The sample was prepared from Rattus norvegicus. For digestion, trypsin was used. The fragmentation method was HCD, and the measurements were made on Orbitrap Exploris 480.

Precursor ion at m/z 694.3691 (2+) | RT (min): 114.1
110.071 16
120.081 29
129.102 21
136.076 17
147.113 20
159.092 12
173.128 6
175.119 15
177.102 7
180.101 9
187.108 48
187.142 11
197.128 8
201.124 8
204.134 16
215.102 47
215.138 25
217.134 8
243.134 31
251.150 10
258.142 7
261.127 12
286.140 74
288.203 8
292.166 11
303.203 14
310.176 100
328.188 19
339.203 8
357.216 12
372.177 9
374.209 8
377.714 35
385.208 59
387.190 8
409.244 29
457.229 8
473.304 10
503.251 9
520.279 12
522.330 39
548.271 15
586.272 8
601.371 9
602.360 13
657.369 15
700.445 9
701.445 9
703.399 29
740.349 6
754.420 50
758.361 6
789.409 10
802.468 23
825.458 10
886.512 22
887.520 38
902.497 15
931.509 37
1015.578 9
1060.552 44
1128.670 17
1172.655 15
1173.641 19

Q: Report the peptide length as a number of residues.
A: Residues: 13.

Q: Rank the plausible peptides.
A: DVIEEVTEAVVGK
Conf.: high

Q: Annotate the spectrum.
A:
ion	m/z
y1-H2O	129.102
y1	147.113
a2	187.108
y2	204.134
b2	215.102
y3	303.203
b3-H2O	310.176
b3	328.188
IEE internal	372.177
b4	457.229
y5	473.304
b5	586.272
y7	703.399
y8	802.468
y9	931.509
y10	1060.552
y11	1173.641

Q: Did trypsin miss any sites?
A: None were missed.

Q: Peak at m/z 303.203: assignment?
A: You are looking at y3 at m/z 303.203, which corresponds to the last 3 residues (VGK), charge 1+.